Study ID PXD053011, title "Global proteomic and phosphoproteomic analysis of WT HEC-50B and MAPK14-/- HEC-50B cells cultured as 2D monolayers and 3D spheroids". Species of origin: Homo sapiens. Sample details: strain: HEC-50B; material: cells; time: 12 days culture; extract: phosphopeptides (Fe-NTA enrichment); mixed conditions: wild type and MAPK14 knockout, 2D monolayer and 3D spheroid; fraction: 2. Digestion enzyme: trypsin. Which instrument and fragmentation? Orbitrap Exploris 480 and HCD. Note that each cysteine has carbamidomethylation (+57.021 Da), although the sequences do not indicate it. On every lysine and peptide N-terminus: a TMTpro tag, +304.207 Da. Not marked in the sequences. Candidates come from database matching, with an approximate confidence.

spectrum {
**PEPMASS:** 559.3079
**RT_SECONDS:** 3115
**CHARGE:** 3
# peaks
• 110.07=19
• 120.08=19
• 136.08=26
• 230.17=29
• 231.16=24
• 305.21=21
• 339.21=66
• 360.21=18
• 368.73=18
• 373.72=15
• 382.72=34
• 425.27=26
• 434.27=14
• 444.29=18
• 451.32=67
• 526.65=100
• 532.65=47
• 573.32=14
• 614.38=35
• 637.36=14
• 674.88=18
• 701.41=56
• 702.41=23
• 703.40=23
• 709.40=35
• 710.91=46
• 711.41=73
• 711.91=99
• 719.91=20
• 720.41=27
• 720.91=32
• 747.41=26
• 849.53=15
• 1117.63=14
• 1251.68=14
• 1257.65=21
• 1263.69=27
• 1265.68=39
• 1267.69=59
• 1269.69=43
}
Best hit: RFS[+79.9663]SLSYK
Probability correct: 90%
PTMs: phosphorylation on S3
Formula: C61[13C]14H121N14[15N]4O22P
Calculated monoisotopic mass: 1674.8992 Da
Precursor error: +1.6 ppm
Matched intensity: 35%
Species: Homo sapiens
Fragment assignments:
- 120.08: Imm-F
- 136.08: Imm-Y
- 231.16: b1 2+
- 305.21: cleaved tag
- 339.21: b3-H3PO4 2+
- 382.72: b4-H3PO4 2+
- 451.32: y1
- 526.65: p-H3PO4 3+
- 614.38: y2
- 701.41: y3
- 1117.63: y7-H3PO4